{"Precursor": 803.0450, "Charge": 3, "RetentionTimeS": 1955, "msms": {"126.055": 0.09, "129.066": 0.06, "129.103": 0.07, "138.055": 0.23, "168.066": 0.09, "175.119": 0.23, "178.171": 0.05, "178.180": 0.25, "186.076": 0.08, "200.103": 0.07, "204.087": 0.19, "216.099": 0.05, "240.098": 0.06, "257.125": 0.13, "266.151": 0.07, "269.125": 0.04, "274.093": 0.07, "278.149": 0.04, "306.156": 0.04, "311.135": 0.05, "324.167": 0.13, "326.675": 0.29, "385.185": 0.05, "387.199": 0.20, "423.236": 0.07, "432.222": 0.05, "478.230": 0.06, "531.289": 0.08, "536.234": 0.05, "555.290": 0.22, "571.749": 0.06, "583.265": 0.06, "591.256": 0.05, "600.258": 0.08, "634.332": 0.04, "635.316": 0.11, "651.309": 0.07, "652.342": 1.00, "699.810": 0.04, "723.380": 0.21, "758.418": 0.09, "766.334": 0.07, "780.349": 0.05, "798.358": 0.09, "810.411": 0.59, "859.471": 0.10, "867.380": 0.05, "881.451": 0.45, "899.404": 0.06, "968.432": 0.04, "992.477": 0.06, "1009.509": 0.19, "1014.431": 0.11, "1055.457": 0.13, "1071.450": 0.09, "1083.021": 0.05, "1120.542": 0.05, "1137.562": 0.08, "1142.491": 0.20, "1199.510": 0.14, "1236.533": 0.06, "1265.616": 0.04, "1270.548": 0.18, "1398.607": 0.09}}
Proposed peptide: VSHVC[+57.0215]SQTN[+0.9840]GAGAQQASAPPAPDR
Conf.: 98%
PTMs: carbamidomethylation on C5 and deamidation on N9
Formula: C97H155N33O37S
Calculated mass: 2406.0982 Da
Intensity explained: 75%
Bond coverage: 18 of 23
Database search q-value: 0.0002
From protein: Leucine-rich repeat and fibronectin type III domain-containing protein 1 (Lrfn1, Q2WF71)
Protein positions: 580-603
Taxon: Mus musculus
Neutral mass: 2406.113 Da
Order not fixed by the main ion series: V1-H3, S6-Q7, P20-A21, P22-D23
Annotation: internal GA at 129.07, y1 at 175.12, internal AQ at 200.10, internal SQ at 216.10, internal QQ at 257.13, internal APP at 266.15, y5(2+) at 278.15, b3-H2O at 306.16, b3 at 324.17, y6(2+) at 326.68, internal GAQQ at 385.19, y3 at 387.20, b4 at 423.24, y9-H2O(2+) at 432.22, internal PPAPD at 478.23, b10(2+) at 536.23, y5 at 555.29, b11(2+) at 571.75, b5 at 583.27, b12-H2O(2+) at 591.26, b12(2+) at 600.26, y6-H2O at 634.33, y6-NH3 at 635.32, y6 at 652.34, b14(2+) at 699.81, y7 at 723.38, b7-H2O at 780.35, b7 at 798.36, y8 at 810.41, y9 at 881.45, b8 at 899.40, y10-NH3 at 992.48, y10 at 1009.51, b9 at 1014.43, b10 at 1071.45, y11-NH3 at 1120.54, y11 at 1137.56, b11 at 1142.49, b12 at 1199.51, y13 at 1265.62, b13 at 1270.55, b14 at 1398.61

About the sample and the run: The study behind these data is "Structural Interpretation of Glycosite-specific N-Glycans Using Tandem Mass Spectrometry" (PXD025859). enzyme=trypsin. Mass spectrometer Orbitrap Fusion Lumos, fragmentation HCD.